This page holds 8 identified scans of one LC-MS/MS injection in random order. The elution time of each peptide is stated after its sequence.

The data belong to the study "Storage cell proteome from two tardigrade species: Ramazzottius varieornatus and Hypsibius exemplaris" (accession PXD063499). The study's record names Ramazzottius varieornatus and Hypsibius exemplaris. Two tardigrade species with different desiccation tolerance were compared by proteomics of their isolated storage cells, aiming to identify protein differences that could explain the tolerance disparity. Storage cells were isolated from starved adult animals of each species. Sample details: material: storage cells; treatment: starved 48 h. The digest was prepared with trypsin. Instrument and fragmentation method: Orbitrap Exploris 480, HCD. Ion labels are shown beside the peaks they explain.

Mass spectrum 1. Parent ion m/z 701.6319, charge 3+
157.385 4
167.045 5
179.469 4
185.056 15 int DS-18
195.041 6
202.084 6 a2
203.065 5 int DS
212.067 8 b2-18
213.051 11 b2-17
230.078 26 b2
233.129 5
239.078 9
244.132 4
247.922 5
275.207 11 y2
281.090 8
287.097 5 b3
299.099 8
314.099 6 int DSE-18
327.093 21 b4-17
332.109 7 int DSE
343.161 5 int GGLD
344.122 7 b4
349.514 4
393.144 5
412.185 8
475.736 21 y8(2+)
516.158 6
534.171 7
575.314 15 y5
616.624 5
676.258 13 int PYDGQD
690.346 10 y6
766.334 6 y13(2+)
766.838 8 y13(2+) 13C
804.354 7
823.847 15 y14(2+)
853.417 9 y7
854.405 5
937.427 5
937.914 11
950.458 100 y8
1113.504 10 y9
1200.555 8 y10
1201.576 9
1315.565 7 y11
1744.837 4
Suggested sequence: DNGGLDSEDSYPYDGQDKK [confident]
Eluted at 52.6 min

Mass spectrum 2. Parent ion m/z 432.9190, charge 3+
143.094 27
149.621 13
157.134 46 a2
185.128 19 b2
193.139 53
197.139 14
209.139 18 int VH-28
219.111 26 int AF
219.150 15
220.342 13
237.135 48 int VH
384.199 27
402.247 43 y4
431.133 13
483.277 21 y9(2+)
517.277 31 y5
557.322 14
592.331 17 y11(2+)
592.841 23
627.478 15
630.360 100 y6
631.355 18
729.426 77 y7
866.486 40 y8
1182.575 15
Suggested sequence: LAFVHVIDGGLR [confident]
Eluted at 80.5 min

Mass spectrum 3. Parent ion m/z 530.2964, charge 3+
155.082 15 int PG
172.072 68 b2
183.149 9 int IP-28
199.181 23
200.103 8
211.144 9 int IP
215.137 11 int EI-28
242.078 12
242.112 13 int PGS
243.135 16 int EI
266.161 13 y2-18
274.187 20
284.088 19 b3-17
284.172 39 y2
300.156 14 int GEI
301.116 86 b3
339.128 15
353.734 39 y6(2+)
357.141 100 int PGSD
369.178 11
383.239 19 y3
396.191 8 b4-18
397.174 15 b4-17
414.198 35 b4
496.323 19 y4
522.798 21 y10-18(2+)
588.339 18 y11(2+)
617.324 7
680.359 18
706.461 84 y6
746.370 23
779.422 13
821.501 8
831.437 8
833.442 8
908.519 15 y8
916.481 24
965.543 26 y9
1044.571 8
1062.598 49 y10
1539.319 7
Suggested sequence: NGEIIPGSDPIIVHK [confident]
Eluted at 66.8 min

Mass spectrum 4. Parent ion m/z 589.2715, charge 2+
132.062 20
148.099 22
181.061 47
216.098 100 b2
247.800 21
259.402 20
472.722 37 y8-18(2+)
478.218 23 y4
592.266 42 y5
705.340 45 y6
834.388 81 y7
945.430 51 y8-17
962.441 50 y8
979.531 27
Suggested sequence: SQQELNDESK [confident]
Eluted at 19.3 min

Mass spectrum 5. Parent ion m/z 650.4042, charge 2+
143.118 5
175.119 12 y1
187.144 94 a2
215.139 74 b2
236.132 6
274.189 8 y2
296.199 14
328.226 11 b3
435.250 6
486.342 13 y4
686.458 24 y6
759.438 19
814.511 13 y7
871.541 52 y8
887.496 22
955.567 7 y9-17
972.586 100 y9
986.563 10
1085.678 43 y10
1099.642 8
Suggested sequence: TLLTGQSIVIVR [confident]
Eluted at 83.8 min

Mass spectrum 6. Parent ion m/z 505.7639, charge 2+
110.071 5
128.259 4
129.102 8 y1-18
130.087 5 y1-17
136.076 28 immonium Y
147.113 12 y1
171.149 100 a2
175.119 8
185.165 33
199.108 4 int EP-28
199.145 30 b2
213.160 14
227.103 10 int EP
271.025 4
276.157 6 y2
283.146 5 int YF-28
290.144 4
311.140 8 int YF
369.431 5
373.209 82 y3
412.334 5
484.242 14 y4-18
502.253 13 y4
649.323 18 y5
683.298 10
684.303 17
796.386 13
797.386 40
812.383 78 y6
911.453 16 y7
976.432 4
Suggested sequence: VVYFEPEK [confident]
Eluted at 57.3 min

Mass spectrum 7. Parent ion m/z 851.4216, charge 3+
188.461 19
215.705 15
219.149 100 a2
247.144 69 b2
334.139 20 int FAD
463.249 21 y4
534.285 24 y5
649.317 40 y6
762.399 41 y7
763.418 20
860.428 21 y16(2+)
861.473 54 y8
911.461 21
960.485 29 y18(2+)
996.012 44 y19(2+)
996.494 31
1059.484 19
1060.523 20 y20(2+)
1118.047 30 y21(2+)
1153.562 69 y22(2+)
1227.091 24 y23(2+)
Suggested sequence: VFADEAVTGRDDQSSIVIDASTQK [confident]
Eluted at 74.6 min

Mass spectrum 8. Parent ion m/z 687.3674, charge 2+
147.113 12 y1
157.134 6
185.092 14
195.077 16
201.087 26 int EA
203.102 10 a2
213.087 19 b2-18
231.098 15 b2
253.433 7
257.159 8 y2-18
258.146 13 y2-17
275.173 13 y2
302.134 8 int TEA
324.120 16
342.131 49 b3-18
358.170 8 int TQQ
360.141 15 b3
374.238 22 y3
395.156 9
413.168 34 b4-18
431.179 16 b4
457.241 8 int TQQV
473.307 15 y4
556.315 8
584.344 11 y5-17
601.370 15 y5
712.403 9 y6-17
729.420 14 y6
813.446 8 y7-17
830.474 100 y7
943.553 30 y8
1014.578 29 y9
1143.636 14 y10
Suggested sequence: ETEAITQQVVQK [confident]
Eluted at 46.4 min